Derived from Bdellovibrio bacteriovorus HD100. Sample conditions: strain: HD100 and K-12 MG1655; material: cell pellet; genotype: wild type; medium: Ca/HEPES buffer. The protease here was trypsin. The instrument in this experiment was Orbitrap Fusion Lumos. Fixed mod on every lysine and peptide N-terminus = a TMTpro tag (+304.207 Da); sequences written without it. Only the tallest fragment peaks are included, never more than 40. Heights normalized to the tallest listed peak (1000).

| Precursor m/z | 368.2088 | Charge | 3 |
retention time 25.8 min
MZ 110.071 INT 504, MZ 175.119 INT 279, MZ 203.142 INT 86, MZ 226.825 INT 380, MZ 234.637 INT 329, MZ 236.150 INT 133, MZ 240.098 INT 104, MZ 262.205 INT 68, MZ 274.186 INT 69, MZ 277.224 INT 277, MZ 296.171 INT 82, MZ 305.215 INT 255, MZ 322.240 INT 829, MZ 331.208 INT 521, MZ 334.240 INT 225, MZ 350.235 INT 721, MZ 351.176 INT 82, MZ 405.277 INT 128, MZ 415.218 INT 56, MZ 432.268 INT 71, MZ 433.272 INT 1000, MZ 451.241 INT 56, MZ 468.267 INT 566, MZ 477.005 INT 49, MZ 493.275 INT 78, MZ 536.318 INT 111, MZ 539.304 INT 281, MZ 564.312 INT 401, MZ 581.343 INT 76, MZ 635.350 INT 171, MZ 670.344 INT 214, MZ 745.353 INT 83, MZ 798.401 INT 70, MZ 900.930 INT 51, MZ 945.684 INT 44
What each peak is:
* 175.119 = y(1)
* 274.186 = y(2)
* 331.208 = y(3)
* 468.267 = y(4)
* 234.637 = y(4)++
* 539.304 = y(5)
* 670.344 = y(6)
* 433.272 = b(1)
* 564.312 = b(2)
* 635.350 = b(3)
* 415.218 = b(5)++
* 451.241 = y(4)-NH3
* 405.277 = a(1)
* 536.318 = a(2)
* 110.071 = imm H
* 305.215 = cleaved tag
Ranking:
1) QMAHGVR [99%]
Mods: only the fixed ones | Mass error: +0.7 ppm | Bonds covered: 6 of 6 | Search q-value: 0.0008 | Protein's organism: Bdellovibrio bacteriovorus | Residues whose order the peaks leave open: none